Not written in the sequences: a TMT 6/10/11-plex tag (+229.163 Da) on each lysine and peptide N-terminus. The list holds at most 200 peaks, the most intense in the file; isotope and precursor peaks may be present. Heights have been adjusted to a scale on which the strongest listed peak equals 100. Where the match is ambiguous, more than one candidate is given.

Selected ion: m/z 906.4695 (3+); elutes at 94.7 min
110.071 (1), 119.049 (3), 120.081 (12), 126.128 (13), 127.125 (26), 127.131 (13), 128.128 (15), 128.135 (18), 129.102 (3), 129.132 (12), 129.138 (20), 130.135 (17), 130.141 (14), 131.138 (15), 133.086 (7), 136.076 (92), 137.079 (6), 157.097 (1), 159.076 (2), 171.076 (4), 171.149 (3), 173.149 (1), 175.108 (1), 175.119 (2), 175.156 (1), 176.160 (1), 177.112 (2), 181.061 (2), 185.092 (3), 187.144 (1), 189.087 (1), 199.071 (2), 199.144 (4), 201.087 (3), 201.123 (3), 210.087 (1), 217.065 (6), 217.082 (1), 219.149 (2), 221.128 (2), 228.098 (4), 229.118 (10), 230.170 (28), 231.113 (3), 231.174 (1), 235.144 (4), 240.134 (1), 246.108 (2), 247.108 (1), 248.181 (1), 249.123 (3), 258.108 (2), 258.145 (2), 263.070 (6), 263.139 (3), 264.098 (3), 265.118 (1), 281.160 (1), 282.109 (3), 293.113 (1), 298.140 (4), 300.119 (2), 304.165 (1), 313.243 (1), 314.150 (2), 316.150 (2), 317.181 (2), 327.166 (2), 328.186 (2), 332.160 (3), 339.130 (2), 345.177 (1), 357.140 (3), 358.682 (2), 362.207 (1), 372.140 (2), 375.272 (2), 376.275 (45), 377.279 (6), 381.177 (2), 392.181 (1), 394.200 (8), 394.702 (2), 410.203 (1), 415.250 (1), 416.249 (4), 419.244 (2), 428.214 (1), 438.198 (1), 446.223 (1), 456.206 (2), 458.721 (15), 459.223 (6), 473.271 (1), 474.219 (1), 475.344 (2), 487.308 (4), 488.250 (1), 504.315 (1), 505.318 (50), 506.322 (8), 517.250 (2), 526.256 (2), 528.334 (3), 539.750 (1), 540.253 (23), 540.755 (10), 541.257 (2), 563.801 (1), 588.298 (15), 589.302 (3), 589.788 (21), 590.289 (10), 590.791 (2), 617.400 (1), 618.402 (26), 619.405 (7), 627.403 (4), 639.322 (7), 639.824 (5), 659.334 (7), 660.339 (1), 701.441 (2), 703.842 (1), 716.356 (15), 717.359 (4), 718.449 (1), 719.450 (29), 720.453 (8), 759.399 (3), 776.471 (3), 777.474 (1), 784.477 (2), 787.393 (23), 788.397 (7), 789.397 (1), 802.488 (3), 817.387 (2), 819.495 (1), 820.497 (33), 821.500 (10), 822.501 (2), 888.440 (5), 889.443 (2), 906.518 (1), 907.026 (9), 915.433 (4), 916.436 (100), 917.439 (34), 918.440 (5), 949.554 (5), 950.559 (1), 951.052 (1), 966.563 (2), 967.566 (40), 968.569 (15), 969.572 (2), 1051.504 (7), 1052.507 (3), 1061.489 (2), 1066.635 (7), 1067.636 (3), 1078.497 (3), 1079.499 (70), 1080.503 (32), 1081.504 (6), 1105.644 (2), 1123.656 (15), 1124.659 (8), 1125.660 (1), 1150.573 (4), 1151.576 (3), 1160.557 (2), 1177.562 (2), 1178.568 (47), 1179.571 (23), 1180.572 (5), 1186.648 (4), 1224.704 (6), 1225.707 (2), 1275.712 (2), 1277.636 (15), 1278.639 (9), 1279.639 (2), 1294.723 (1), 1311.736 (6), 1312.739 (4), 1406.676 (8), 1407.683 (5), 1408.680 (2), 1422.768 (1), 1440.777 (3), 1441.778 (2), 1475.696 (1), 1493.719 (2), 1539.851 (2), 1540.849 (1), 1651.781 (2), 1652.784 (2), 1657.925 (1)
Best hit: WGDAGAEYVVESTGVFTTLEK (prob. 99%)
Modified residues: only the fixed ones | Elemental formula: C118[13C]8H191N25[15N]2O39 | Monoisotopic mass: 2716.4002 Da | Precursor error: -5.0 ppm | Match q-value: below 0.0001 | Measured neutral mass: 2716.387 Da | Stretches of unproven order: none
Identified fragments: b7 at 916.436, imm. Y at 136.076, b8 at 1079.499, y2 at 505.318, b9 at 1178.568, y1 at 376.275, y6 at 967.566, b7 isotope at 917.439, y5 at 820.497, b8 isotope at 1080.503, y4 at 719.450, tag ion at 230.170, y3 at 618.402, tag reporter at 127.125, b6 at 787.393, b9 isotope at 1179.571, tag reporter at 129.138, tag reporter at 128.135, tag reporter at 130.135, b10 at 1277.636, y8 at 1123.656, tag reporter at 131.138, b5 at 716.356, y6 isotope at 968.569, tag reporter at 128.128, b3 at 588.298, tag reporter at 130.141, tag reporter at 126.128, tag reporter at 127.131, imm. F at 120.081, tag reporter at 129.132, int. VE at 229.118, y5 isotope at 821.500, b10 isotope at 1278.639, y2 isotope at 506.322, y4 isotope at 720.453, y8 isotope at 1124.659, b11 at 1406.676, b6 isotope at 788.397, y3 isotope at 619.405, a8 at 1051.504, y7 at 1066.635, b4 at 659.334, imm. Y isotope at 137.079, y1 isotope at 377.279, y9 at 1224.704, y10 at 1311.736, b8 2nd isotope at 1081.504, y6-H2O at 949.554, a7 at 888.440, b7 2nd isotope at 918.440, b9 2nd isotope at 1180.572, b11 isotope at 1407.683, int. STG-H2O at 228.098, a9 at 1150.573, int. VV at 199.144, b1 at 416.249, int. YV-CO at 235.144, int. VES-H2O at 298.140, b5 isotope at 717.359, y10 isotope at 1312.739, int. ST-H2O at 171.076, y2-H2O at 487.308, int. VE-CO at 201.123, y11 at 1440.777, b3 isotope at 589.302, int. VV-CO at 171.149, int. YV at 263.139, y7 isotope at 1067.636, a6 at 759.399, int. AE at 201.087, a8 isotope at 1052.507, int. GV-CO at 129.102, a9 isotope at 1151.576, int. FT-H2O at 231.113, int. FT at 249.123, y5-H2O at 802.488, int. TGV at 258.145, int. STG at 246.108, y6 2nd isotope at 969.572, y9 isotope at 1225.707, int. VES at 316.150, y12 at 1539.851, b14 at 1651.781, int. ES-H2O at 199.071, y4-H2O at 701.441, int. VVE at 328.186, b12 at 1493.719, b14 isotope at 1652.784, y11 isotope at 1441.778, int. TG at 159.076, a7 isotope at 889.443, b10 2nd isotope at 1279.639, int. GAE at 258.108, int. FT-CO at 221.128, b8-H2O at 1061.489, y5 2nd isotope at 822.501, y8-H2O at 1105.644, b11 2nd isotope at 1408.680, b9-H2O at 1160.557, y6-H2O isotope at 950.559, int. EY at 293.113, int. GV at 157.097, tag ion isotope at 231.174, int. EY-CO at 265.118, int. STGV at 345.177, int. TGV-H2O at 240.134, y12 isotope at 1540.849, int. ST at 189.087, int. GVF at 304.165, int. EYV at 392.181, b6 2nd isotope at 789.397, int. ES at 217.082, b4 isotope at 660.339, y11-H2O at 1422.768, b2 at 473.271, y8 2nd isotope at 1125.660, b12-H2O at 1475.696, int. YVV at 362.207

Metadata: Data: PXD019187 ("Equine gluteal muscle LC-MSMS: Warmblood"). Organism: Equus caballus. Conditions of this sample: strain: Warmblood; material: gluteus medius muscle; mixed groups: myofibrillar myopathy and control horses in one TMT10 set; extract: RIPA buffer protein extract, tryptic peptides. Protease for the digest: trypsin. Acquired on Q Exactive HF.